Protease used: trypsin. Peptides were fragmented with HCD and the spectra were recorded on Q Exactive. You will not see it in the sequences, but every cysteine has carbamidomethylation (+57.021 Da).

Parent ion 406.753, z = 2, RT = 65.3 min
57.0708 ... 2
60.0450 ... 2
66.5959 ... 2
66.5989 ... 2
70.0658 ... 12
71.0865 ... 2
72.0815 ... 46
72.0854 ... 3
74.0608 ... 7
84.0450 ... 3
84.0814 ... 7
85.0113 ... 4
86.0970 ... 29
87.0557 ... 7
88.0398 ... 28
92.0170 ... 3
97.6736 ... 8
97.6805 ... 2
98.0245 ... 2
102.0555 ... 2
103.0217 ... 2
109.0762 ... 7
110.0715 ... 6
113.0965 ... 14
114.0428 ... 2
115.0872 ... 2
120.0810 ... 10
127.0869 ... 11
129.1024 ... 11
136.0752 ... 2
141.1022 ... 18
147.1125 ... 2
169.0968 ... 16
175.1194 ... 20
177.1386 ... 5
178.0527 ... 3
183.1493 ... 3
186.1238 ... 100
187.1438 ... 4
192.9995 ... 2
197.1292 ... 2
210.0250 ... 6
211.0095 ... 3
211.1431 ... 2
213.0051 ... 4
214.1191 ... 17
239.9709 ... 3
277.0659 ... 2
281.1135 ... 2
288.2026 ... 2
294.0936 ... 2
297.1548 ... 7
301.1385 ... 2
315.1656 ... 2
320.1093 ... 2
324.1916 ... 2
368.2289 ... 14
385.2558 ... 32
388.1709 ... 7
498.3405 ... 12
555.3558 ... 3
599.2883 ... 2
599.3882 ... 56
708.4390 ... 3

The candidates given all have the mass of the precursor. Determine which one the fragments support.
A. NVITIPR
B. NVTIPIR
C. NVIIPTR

The answer is B.

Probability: 99%
Assigned peaks: {"186.12": "a2", "599.39": "y5", "72.08": "imm(V)", "385.26": "y3", "86.10": "imm(L/I)", "175.12": "y1", "214.12": "b2", "368.23": "y3-NH3", "70.07": "imm(P)", "498.34": "y4", "74.06": "imm(T)", "87.06": "a1", "297.15": "b3-H2O", "183.15": "internal IP-CO", "315.17": "b3", "211.14": "internal IP", "288.20": "y2"}